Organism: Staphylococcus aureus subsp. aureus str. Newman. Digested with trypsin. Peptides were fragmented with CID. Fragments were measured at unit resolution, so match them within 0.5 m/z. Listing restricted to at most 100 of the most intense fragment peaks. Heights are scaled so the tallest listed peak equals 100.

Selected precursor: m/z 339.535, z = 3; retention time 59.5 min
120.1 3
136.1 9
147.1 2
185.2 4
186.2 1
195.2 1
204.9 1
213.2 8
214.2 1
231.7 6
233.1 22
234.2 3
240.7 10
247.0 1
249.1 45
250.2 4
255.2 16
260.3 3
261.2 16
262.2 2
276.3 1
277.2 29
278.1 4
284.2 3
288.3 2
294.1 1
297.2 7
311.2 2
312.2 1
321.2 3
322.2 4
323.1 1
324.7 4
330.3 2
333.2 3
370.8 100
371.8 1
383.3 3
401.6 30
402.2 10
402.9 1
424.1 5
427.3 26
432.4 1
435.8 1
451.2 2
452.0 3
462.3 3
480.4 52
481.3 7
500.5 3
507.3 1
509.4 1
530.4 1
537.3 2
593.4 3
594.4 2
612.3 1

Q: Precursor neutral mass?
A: From (m/z − 1.00728) × 3 we get 1015.583 Da.

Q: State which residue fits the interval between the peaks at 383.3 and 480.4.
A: Peak-to-peak difference 97.1; matches proline (P), residue mass 97.1.

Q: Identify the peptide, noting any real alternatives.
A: YLFIPVHK, probability 99%

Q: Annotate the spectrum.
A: 120.1 = imm. F, 136.1 = imm. Y, 147.1 = y1, 240.7 = y4++, 249.1 = a2, 277.2 = b2, 284.2 = y2, 297.2 = y5++, 370.8 = y6++, 383.3 = y3, 424.1 = b3, 427.3 = y7++, 480.4 = y4, 481.3 = y4 iso1, 537.3 = b4, 593.4 = y5